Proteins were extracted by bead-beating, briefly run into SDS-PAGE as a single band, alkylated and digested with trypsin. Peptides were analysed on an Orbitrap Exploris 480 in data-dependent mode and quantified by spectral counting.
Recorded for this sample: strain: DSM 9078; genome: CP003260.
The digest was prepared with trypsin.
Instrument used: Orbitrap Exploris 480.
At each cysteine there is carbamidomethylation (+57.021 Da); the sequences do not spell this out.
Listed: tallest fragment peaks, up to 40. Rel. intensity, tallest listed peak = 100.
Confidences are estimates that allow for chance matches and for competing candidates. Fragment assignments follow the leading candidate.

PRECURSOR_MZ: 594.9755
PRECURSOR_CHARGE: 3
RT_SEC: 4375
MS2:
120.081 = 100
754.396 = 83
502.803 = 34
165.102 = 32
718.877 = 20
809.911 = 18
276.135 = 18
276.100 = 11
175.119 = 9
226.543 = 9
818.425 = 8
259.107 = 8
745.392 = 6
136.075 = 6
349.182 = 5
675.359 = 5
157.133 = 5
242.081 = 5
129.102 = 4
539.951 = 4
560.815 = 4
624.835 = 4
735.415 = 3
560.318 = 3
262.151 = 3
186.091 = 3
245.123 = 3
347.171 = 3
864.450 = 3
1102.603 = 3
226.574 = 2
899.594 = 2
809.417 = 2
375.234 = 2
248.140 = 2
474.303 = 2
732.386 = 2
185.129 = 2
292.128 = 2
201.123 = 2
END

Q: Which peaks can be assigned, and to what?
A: 175.119 -> y1, 262.151 -> y2, 375.234 -> y3, 474.303 -> y4, 735.415 -> y6, 502.803 -> y8++, 560.318 -> y9++, 624.835 -> y10++, 675.359 -> y11++, 718.877 -> y12++, 754.396 -> y13++, 818.425 -> y14++, 276.135 -> b2, 347.171 -> b3, 245.123 -> y2-NH3, 1102.603 -> y9-NH3, 745.392 -> y13-H2O++, 809.417 -> y14-H2O++, 809.911 -> y14-NH3++, 259.107 -> b2-NH3, 248.140 -> a2, 201.123 -> LS internal, 120.081 -> Imm-F, 560.815 -> y9++ M+1

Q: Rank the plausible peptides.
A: FQASTEDLRNFVLSR
Chance of being right: 0.99

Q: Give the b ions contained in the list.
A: b2 and b3.

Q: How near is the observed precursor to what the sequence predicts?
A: Referenced to the computed m/z of 594.9760, the error is -0.8 ppm.

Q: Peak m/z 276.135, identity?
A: Ion: b2. m/z: 276.135. Corresponds to the first 2 residues (FQ), charge 1+.

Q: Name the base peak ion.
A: For m/z 120.081, the assignment is Imm-F: the immonium ion of phenylalanine.